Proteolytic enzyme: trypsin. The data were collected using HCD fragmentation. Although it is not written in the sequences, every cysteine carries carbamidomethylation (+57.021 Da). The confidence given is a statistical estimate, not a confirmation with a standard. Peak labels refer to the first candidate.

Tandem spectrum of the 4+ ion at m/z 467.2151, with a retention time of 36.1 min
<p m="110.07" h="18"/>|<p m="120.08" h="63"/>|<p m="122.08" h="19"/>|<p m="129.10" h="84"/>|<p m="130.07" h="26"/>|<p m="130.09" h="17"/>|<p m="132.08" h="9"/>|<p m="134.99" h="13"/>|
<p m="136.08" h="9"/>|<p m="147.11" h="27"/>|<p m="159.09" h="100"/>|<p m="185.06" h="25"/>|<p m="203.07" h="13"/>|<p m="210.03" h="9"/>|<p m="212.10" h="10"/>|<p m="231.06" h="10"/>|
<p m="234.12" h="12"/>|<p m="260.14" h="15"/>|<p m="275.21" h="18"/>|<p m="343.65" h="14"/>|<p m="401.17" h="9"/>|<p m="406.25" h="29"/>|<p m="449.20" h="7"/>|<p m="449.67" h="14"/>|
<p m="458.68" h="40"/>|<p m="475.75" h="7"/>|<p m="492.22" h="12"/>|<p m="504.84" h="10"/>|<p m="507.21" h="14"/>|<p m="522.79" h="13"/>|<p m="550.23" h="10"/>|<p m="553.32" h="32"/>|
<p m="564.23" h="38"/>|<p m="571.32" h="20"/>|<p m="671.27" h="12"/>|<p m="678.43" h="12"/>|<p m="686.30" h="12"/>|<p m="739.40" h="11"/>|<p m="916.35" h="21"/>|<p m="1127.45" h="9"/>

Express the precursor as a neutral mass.
Take the m/z, subtract 1.00728, multiply what remains by 4, and you get 1864.831 Da.

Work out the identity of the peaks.
| m/z | ion |
|---|---|
| 159.09 | Imm-W |
| 129.10 | y1-H2O+ |
| 120.08 | Imm-F |
| 458.68 | b8++ |
| 564.23 | b10++ |
| 553.32 | y4+ |
| 406.25 | y3+ |
| 147.11 | y1+ |
| 916.35 | b8+ |
| 110.07 | Imm-H |
| 275.21 | y2+ |
| 130.09 | y1-NH3+ |
| 260.14 | int. MK |
| 507.21 | b9++ |
| 203.07 | a2+ |
| 492.22 | int. YRGD |
| 739.40 | y5+ |
| 231.06 | b2+ |
| 212.10 | int. PN |
| 1127.45 | b10+ |
| 401.17 | b7++ |
| 136.08 | Imm-Y |
| 475.75 | y7++ |

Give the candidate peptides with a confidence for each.
N[Deamidated]DGHYRGDPNWFMKK
Est. probability: 99%

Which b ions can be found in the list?
b2, b7, b8, b9 and b10.